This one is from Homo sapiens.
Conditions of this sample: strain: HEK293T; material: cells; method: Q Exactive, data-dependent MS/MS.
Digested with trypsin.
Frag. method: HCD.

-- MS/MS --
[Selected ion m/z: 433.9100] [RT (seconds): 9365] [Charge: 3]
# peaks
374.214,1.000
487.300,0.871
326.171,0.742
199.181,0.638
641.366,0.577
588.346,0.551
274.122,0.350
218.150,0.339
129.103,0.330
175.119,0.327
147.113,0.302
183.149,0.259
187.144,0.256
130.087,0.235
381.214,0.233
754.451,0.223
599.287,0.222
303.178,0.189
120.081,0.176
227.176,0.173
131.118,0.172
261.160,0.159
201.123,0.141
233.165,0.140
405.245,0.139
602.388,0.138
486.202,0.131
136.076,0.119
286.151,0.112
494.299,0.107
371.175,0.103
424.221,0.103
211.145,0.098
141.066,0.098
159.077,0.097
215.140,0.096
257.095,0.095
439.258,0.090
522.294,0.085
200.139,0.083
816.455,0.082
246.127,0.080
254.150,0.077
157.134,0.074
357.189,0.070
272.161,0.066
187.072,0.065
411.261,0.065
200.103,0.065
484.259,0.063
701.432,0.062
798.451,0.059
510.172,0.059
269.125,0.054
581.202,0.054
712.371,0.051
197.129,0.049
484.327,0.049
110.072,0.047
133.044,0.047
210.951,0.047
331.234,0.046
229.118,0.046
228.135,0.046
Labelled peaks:
133.044	Imm-C(cam)
175.119	y1
246.127	a2
274.122	b2
286.151	y2-NH3
303.178	y2
326.171	internal-PID
357.189	y3-NH3
371.175	b3
374.214	y3
439.258	internal-PIDI
484.259	b4
486.202	internal-C[Carbamidomethyl]PID
487.300	y4
588.346	y5
599.287	b5
701.432	y6
712.371	b6
798.451	y7-H2O
816.455	y7
Suggested sequence: IC[Carbamidomethyl]PIDITLAQR, very high, 99%
PTMs: carbamidomethylation on C2 | Monoisotopic mass: 1298.7017 Da | Matched intensity: 44% | Protein: Eukaryotic translation initiation factor 2D (EIF2D, P41214) | Species: Homo sapiens | Residues whose order the peaks leave open: I1-C2